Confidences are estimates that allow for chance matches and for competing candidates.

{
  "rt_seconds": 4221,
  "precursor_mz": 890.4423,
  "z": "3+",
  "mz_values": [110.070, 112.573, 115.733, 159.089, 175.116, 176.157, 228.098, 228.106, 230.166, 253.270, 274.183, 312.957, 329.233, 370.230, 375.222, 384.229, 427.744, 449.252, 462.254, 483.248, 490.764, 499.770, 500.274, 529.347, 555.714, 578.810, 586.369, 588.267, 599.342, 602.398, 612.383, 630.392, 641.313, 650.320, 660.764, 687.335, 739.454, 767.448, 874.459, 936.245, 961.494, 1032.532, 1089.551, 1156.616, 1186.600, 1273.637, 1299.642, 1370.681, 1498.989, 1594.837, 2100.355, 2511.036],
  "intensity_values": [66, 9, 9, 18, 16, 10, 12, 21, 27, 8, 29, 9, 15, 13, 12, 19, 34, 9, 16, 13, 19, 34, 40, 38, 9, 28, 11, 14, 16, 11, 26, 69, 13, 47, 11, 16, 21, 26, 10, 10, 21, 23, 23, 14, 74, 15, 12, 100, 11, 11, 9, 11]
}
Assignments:
  110.070 immonium H
  159.089 immonium W
  175.116 y1
  230.166 tag ion
  274.183 y2
  329.233 b1
  375.222 b5-H2O++
  384.229 b5++
  427.744 b6++
  462.254 b7-H2O++
  483.248 y4-NH3
  490.764 b8-H2O++
  499.770 b8++
  500.274 y4
  529.347 b3
  588.267 internal PGASFQ
  599.342 y5
  602.398 a4
  612.383 b4-H2O
  630.392 b4
  641.313 b10-H2O++
  650.320 b10++
  739.454 a5
  767.448 b5
  874.459 y7
  961.494 y8
  1032.532 y9
  1089.551 y10
  1186.600 y11
  1273.637 y12
  1299.642 b10
  1370.681 y13
Peptide matches:
1) [TMT6plex]-VVTTHSSGWDPSPGASFQVPEVR, 99%
Theoretical neutral mass: 2668.3448 Da
Precursor error: -14.9 ppm
Bonds covered: 17 of 22
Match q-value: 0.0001
From protein: MAP6 domain-containing protein 1 (Map6d1, Q14BB9)
Observed mass: 2668.305 Da
Order not fixed by the main ion series: V2-T3, S7-G8, W9-D10, F17-Q18, P20-E21

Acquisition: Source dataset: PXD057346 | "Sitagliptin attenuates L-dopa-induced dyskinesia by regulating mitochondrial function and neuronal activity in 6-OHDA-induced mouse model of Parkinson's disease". The sample comes from Mus musculus. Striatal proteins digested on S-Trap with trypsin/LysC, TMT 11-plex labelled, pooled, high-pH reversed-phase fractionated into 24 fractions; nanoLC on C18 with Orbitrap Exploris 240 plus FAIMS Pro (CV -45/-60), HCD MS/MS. Experimental condition: run type: fraction series; material: striatum; mixed conditions: vehicle + L-dopa and sitagliptin + L-dopa; fraction: fraction 01. Digest: trypsin. The mass spectrometer used was Orbitrap Exploris 240, with HCD as the fragmentation method.